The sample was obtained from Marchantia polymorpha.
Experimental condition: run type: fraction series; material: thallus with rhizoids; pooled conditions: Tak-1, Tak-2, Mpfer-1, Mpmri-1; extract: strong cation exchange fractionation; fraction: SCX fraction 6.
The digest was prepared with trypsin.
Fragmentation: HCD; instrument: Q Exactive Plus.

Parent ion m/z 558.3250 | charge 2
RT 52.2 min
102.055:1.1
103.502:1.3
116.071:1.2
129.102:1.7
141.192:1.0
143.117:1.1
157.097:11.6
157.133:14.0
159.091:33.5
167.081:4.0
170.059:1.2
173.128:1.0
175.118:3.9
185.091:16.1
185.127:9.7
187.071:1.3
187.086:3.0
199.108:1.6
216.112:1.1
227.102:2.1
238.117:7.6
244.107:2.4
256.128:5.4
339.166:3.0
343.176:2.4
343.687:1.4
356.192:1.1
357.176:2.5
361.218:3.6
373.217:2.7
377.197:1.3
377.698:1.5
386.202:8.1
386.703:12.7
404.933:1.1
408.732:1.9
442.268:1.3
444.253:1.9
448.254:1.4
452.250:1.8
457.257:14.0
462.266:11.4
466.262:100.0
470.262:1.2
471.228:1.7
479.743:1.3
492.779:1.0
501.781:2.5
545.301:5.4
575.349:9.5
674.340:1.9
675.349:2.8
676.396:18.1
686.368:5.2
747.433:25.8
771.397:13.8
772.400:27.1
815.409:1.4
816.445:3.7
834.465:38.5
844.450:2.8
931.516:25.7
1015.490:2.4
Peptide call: LAPSATLTSVR, 0.99
Modified residues: none | Molecular formula: C48H86N14O16 | Monoisotopic mass: 1114.6346 Da | Error: +0.7 ppm | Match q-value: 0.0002 | Protein match: tripeptidyl-peptidase II (MARPO_0069s0029, A0A2R6WPB9) | Location: 819-829 | Organism: Marchantia polymorpha
Interpreted peaks: y9 2+ (466.262); y8 (834.465); y7 (747.433); y9 (931.516); y6 (676.396); internal PS (185.091); a2 (157.133); y9-H2O 2+ (457.257); y4 (462.266); b2 (185.127); y5 (575.349); internal APS-H2O (238.117); internal APS (256.128); internal PS-H2O (167.081); y1 (175.118); y3 (361.218); y10 2+ (501.781); internal PSAT (357.176); y8-H2O 2+ (408.732); y4-H2O (444.253); internal PSATL (470.262); y10-H2O 2+ (492.779)
Another precursor seems to contribute: VGWPETAPTR (2+, m/z 557.29): b2 (157.097); b3 (343.176); y3 (373.217); y5 (545.301); y6 (674.340); y7 (771.397)